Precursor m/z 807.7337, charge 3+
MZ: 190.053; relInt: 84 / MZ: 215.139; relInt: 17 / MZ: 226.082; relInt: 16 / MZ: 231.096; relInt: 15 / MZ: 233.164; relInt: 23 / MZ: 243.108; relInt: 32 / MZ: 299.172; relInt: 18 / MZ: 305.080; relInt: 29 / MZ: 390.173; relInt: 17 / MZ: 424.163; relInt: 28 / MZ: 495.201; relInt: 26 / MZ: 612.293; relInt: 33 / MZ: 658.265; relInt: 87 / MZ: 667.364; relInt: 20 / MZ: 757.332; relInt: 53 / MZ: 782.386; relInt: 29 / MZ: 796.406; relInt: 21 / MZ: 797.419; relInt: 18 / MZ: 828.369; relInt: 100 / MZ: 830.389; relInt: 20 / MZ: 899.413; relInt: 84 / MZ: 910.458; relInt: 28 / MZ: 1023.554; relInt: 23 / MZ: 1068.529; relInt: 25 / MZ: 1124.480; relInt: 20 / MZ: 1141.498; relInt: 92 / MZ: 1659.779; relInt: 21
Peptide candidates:
* GTPGLSGAELANLVNQAAVYAC(mmts)QK (90%)
Chemical formula: C103H169N29O34S2 | Explained intensity: 56% | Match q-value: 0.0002 | From protein: Mitochondrial inner membrane i-AAA protease supercomplex subunit YME1 (YME1, P32795) | Protein positions: 478-501 | Species: Saccharomyces cerevisiae
Interpreted peaks:
mz,ion
243.108,internal-NQ
424.163,y3
495.201,y4
658.265,y5
757.332,y6
828.369,y7
899.413,y8
1068.529,b12
1124.480,y10-NH3
1141.498,y10

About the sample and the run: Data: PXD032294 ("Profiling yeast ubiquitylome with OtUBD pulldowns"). The specimen is from Saccharomyces cerevisiae. The sample: material: whole cell lysate, affinity pulldown eluate; medium: YPD; time: mid-exponential phase. The enzyme used for digestion was trypsin. Instrument for these spectra: Q Exactive.